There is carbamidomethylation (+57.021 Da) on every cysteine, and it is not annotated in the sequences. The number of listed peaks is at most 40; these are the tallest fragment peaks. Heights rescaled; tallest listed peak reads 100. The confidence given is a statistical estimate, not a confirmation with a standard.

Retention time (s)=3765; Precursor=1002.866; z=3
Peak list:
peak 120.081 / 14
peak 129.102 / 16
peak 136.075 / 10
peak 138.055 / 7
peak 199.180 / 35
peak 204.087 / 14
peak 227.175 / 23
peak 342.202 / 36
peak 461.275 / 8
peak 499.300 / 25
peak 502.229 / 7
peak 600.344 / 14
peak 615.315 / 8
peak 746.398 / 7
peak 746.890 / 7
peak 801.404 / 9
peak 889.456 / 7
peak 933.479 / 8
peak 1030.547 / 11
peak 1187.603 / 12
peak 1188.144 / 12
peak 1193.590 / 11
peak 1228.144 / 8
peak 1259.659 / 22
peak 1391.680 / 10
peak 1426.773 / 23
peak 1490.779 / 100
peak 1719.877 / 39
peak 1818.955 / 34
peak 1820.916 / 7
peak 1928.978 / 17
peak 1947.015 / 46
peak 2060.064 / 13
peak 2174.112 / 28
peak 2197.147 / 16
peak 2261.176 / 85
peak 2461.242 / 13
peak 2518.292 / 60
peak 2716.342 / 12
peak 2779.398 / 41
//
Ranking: {"LLDFGSLSNLQVTQPTVGM[Oxidation]NFKTPRGAV": "secure"}
Modified residues: oxidation on M19; Chemical formula: C133H216N36O41S; Share of listed intensity explained: 78%; Protein match: Small ribosomal subunit protein eS17 (Rps17, P63276); Residues: 108-135; Stretches of unproven order: S6-L7, T13-Q14, P15-V17, G18-K22, P24-V28
Explained peaks: [(499.300, "y5"), (600.344, "y6 +T"), (1193.590, "y11"), (1490.779, "y14 +PTV"), (1719.877, "y16 +TQ"), (1818.955, "y17 +V"), (1947.015, "y18 +Q"), (2060.064, "y19 +L"), (1030.547, "y19++"), (2174.112, "y20 +N"), (2261.176, "y21 +S"), (2461.242, "y23 +SL"), (2518.292, "y24 +G"), (1259.659, "y24++"), (227.175, "b2 +LL"), (342.202, "b3 +D"), (746.398, "b7"), (1426.773, "y14-CH4SO"), (801.404, "y15-NH3++"), (1928.978, "y18-H2O"), (615.315, "b6-H2O"), (199.180, "a2"), (502.229, "PTVGM[Oxidation] internal"), (120.081, "imm F")]

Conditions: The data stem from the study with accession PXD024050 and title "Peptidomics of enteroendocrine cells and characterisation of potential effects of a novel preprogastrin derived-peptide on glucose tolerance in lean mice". Organism: Mus musculus. The proteins had been digested by trypsin. The instrument in this experiment was Q Exactive.